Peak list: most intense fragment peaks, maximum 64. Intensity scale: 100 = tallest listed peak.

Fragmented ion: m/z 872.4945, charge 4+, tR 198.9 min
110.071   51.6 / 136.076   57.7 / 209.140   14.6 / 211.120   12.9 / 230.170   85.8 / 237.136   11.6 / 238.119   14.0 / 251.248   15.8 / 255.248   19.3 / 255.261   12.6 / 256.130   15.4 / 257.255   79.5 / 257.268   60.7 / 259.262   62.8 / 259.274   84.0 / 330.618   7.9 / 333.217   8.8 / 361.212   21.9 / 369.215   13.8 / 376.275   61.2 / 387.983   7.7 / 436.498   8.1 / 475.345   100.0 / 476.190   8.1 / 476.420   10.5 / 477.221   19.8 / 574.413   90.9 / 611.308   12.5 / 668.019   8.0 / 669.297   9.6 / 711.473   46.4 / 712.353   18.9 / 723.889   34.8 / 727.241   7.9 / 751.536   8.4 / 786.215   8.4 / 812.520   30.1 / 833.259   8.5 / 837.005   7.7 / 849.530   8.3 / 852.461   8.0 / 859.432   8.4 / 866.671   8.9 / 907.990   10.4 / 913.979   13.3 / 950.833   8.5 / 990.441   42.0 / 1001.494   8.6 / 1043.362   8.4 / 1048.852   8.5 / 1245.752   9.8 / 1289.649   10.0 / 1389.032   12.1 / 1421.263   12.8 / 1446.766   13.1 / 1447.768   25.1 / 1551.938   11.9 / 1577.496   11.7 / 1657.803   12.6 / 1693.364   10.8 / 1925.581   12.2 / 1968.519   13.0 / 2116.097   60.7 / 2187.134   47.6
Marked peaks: 376.28 y1; 475.35 y2; 574.41 y3; 711.47 y4; 812.52 y5; 837.01 y13^2; 361.21 b1; 611.31 b3; 712.35 b4; 990.44 b6; 1446.77 b8; 723.89 b8^2; 907.99 b12^2; 2116.10 b15; 2187.13 b16; 333.22 a1; 209.14 internal-HV-28; 237.14 internal-HV; 238.12 internal-PSA-18; 256.13 internal-PSA; 369.22 internal-PSAI; 110.07 Imm-H; 136.08 Imm-Y; 230.17 intact tag
Plausible peptides:
  (tmt)-MYSTYDVK(tmt)PSAIETAAYVLLTHVVK(tmt) (99%)
Modifications: a TMT 6/10/11-plex tag on the N-terminus, a TMT 6/10/11-plex tag on K8 and a TMT 6/10/11-plex tag on K25
Elemental formula: C153[13C]12H263N32[15N]3O44S
Calculated mass: 3485.9453 Da
Precursor mass error: +1.0 ppm
Protein match: CD109 antigen (MGAL_10B063223, A0A8B6BTN2)
Location: 706-730
Taxon: Mytilus galloprovincialis
Residues whose order the peaks leave open: Y2-S3, Y5-D6, V7-K8, P9-I12, E13-A15, Y17-L20

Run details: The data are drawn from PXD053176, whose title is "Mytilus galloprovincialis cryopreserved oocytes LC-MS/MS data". Sample species: Mytilus galloprovincialis. Sample conditions: material: oocytes; multiplexed conditions: seawater control, DMSO 1.5 M, ethylene glycol 1.5 M, each cryoprotectant with flash freezing or monitored slow freezing; fraction: 8. Peptides were generated by digestion with trypsin. Measured on LTQ Orbitrap Elite.